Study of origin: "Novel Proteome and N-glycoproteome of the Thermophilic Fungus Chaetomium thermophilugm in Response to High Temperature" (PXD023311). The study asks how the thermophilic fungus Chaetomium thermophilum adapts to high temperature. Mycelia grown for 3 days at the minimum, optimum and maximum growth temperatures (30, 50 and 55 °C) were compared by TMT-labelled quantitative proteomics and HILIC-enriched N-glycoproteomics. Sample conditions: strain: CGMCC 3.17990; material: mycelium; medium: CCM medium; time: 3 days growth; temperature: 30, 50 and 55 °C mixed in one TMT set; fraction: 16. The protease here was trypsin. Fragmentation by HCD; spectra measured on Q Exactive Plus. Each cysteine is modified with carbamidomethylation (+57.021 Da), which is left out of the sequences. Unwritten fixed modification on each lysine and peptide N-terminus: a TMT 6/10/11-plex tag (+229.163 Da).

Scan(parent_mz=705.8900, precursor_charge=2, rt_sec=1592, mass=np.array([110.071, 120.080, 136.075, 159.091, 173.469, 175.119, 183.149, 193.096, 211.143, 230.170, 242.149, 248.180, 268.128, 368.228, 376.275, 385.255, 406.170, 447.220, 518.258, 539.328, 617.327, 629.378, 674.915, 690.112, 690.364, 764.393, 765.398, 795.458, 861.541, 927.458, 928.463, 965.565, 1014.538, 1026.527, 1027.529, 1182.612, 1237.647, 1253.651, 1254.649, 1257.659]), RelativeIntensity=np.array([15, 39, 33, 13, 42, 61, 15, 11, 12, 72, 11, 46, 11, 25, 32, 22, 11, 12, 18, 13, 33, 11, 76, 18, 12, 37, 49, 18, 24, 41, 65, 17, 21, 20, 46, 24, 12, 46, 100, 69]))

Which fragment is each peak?
230.170 -> cleaved tag, 175.119 -> y1, 927.458 -> b6, 120.080 -> F immonium, 764.393 -> b5, 617.327 -> b4, 136.075 -> Y immonium, 368.228 -> y3-NH3, 385.255 -> y3, 1026.527 -> b7, 518.258 -> b3, 447.220 -> b2

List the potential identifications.
GCAVFYVPLR (0.99)

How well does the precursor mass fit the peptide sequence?
Referenced to the computed m/z of 705.8919, the error is -2.7 ppm.

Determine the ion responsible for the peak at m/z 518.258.
Assignment for m/z 518.258: b3, i.e. the first 3 residues (GCA), charge 1+.

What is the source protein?
Putative pyridoxal phosphate binding protein (CTHT_0064590, G0SG06, Chaetomium thermophilum), residues 606 to 615.

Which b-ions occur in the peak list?
b2, b3, b4, b5, b6 and b7.